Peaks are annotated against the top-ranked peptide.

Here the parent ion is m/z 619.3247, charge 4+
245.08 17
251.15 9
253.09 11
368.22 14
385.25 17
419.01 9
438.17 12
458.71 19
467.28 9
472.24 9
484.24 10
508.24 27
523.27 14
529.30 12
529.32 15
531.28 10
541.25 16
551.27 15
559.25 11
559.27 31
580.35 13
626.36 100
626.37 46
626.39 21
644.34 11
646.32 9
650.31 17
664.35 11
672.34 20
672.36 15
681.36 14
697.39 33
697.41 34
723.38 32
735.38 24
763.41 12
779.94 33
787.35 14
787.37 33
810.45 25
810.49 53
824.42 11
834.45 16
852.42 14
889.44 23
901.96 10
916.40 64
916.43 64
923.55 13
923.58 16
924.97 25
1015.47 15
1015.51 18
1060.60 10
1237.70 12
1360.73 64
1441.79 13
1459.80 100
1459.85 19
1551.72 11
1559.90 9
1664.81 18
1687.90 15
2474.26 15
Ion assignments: internal DE (245.08), internal HL (251.15), internal DH (253.09), y3 (385.25), internal GQDH (438.17), b8^2 (458.71), b4 (472.24), internal PASLD (484.24), b9^2 (508.24), y5 (529.30), b5-H2O (541.25), b5 (559.27), y6 (626.36), b12^2 (650.31), b6 (672.36), y7 (697.39), y15^2 (779.94), b7 (787.37), y8 (810.49), b8-CH4SO (852.42), b16^2 (889.44), y17^2 (901.96), b8 (916.40), y9 (923.58), b17^2 (924.97), b9 (1015.47), y13 (1360.73), y14-H2O (1441.79), y14 (1459.80), b14 (1551.72), b15 (1664.81), y16 (1687.90), precursor (2474.26)
Best candidate: M[Oxidation]RPASLDEVVGQDHLLAPGSPLR, firm, 99%
Modifications: oxidation on M1
Precursor mass error: -2.0 ppm
Share of listed intensity explained: 61%
Cleavages seen: 14 of 22
Observed mass: 2473.270 Da

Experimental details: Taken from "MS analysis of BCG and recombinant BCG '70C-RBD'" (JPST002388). Sample details: organism: Mycobacterium bovis BCG; medium: Sauton medium; extract: SDS-PAGE gel band, in-gel trypsin digest. Protein digestion was performed with trypsin. The spectra were recorded on TripleTOF 5600.